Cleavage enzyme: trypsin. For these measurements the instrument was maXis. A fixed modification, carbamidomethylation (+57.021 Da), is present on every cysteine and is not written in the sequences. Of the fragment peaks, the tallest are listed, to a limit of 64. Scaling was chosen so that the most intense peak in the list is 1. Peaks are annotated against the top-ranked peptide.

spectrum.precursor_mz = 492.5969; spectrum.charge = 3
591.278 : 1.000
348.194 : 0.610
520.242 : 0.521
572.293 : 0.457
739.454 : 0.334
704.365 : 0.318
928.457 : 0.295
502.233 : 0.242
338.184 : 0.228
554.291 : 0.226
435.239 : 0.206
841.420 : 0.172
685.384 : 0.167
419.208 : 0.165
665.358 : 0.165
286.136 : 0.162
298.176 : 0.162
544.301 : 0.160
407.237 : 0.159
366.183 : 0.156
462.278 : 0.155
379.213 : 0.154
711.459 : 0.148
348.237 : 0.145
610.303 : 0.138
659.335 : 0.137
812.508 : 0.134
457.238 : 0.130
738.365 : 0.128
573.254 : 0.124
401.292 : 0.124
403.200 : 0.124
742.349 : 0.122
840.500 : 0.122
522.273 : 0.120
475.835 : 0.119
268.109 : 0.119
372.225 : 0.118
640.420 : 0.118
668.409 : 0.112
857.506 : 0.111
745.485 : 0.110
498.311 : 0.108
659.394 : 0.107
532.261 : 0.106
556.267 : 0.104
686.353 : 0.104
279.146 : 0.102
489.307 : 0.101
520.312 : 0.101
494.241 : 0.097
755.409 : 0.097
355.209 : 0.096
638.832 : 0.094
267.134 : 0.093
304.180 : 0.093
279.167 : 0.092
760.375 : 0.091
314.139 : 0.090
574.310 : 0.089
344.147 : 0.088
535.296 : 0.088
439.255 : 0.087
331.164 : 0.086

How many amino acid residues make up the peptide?
It contains 14 residues.

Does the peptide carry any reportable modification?
No modifications to list.

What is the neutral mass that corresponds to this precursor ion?
The expression (m/z − 1.00728) × 3 evaluates to 1474.769 Da.

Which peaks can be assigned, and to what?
{"348.194": "y3", "520.242": "y5", "591.278": "y6", "704.365": "y7", "841.420": "y8", "928.457": "y9", "298.176": "b3", "331.164": "y3-NH3", "502.233": "y5-H2O", "686.353": "y7-H2O", "338.184": "LHS internal", "379.213": "HLAG internal", "435.239": "SPLH internal", "685.384": "PLHSHL internal"}

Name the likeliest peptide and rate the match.
LSPLHSHLAGDNSK - very high

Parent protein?
Vacuolar import/degradation Vid27 C-terminal domain-containing protein (LOC123401525, A0A8I6YBY7), residues 538 to 551.

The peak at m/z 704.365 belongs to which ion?
mz=704.365; ion=y7; description=the last 7 residues (LAGDNSK), charge 1+

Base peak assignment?
It is y6 at m/z 591.278: the last 6 residues (AGDNSK), charge 1+.

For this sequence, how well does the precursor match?
Calc. m/z 492.5916, error +10.8 ppm.